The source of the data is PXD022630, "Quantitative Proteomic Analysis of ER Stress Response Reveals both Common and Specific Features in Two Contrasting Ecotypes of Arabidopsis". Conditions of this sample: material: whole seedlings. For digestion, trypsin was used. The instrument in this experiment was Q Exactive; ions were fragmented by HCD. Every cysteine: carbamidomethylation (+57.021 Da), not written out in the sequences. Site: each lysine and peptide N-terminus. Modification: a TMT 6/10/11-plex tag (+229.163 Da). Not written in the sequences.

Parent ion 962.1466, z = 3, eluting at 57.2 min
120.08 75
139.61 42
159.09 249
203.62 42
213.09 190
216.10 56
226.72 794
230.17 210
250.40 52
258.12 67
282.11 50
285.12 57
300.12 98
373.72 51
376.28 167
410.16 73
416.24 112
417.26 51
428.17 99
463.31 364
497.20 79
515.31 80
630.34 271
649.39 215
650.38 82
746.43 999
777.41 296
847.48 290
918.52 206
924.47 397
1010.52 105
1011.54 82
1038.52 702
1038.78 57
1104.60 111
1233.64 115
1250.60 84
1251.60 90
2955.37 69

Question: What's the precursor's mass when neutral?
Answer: 2883.418 Da, which is the difference m/z − 1.00728 multiplied by 3.

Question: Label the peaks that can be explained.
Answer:
120.08: immonium F
159.09: immonium W
213.09: int(PD)
216.10: int(SQ)
230.17: tag ion
258.12: int(WA)
282.11: int(PDS-H2O)
300.12: int(PDS)
373.72: y4++
376.28: y1
410.16: int(DFF)
416.24: b1
428.17: int(PDSQ)
463.31: y2
515.31: b2
630.34: b3
649.39: y3
650.38: y3 M+1
746.43: y4
777.41: b4
847.48: y5
918.52: y6
924.47: b5
1010.52: a6
1011.54: a6 M+1
1038.52: b6
1104.60: y7
1233.64: y8
1250.60: b8
1251.60: b8 M+1

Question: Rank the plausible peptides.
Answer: WVDFFNPDSQSVEWATPWSK
Match confidence: very strong